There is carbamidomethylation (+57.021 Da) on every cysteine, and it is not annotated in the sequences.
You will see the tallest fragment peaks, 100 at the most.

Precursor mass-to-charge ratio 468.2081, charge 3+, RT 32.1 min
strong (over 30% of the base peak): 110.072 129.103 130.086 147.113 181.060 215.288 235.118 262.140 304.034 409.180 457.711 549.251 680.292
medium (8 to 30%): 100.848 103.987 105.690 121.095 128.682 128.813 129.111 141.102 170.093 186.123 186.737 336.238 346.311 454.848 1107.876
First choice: NM[Oxidation]LNPHMSAEDK 99%
Elemental formula: C56H91N17O21S2; Precursor mass error: +0.6 ppm; Share of listed intensity explained: 58%; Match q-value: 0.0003; Order not shown by the fragments: N1-N4, S8-E10
Fragment annotation: 147.113 (y1), 262.140 (y2), 549.251 (y5), 680.292 (y6), 409.180 (y7 2+), 457.711 (y8 2+), 129.103 (y1-H2O), 130.086 (y1-NH3), 235.118 (int PH), 110.072 (Imm-H)

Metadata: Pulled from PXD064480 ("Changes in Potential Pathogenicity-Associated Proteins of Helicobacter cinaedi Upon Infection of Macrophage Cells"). Sampled organism(s): Helicobacter cinaedi CCUG 18818 = ATCC BAA-847. Sample details: strain: ATCC BAA-847. Peptides were generated by digestion with trypsin. Mass spectrometer used: Q Exactive HF.